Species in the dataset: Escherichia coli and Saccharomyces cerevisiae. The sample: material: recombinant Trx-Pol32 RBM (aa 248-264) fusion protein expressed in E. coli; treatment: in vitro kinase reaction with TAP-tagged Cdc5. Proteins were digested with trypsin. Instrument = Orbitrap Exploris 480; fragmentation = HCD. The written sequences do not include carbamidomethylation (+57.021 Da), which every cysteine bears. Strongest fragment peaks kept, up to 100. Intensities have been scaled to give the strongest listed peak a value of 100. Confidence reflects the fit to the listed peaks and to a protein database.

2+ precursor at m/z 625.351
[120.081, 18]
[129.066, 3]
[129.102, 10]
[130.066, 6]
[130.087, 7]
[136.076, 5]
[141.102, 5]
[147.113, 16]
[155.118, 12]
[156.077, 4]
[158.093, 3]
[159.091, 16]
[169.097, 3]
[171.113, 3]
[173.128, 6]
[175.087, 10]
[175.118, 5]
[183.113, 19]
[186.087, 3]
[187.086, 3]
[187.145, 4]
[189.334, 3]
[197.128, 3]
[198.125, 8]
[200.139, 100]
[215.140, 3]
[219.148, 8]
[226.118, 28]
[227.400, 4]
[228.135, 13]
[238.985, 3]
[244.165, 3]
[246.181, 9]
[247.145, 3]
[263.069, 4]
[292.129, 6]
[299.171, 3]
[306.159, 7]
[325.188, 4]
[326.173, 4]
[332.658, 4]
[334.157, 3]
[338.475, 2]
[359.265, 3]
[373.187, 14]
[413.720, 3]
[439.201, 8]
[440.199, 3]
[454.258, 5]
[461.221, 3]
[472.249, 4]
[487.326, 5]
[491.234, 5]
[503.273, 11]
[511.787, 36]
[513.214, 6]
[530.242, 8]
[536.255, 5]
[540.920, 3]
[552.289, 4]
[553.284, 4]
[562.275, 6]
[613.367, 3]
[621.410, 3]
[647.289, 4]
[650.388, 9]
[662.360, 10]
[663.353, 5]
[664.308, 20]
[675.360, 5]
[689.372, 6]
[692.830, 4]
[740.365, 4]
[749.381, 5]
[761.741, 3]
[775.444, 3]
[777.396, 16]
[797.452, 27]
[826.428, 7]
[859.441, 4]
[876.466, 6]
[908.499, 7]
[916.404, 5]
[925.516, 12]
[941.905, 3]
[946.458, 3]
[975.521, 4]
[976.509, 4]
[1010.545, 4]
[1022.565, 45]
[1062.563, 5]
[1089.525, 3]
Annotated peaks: {"y1+": 147.113, "y2+": 246.181, "y3+": 359.265, "y4+": 487.326, "y5+": 650.388, "y6+": 797.452, "y7+": 925.516, "y8+": 1022.565, "y8++": 511.787, "b2+": 228.135, "b3+": 325.188, "y1-H2O+": 129.102, "y1-NH3+": 130.087, "y8-NH3++": 503.273, "a2+": 200.139, "int(PQ-CO)": 198.125, "int(PQ)": 226.118, "int(YQ)": 292.129, "int(PQF)": 373.187, "int(QFY)": 439.201, "int(PQFYQ)": 664.308, "int(PQFYQI)": 777.396, "imm(F)": 120.081, "imm(Y)": 136.076}
Sequences that fit:
#1 NLPQFYQIVK 99%
Modified residues: none
Bonds covered: 8 of 9
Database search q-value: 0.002
From protein: Adenylate cyclase (cyaA, Q8XAP1)
Organism: Escherichia coli
Measured neutral mass: 1248.687 Da
Termini: one end was not made by the enzyme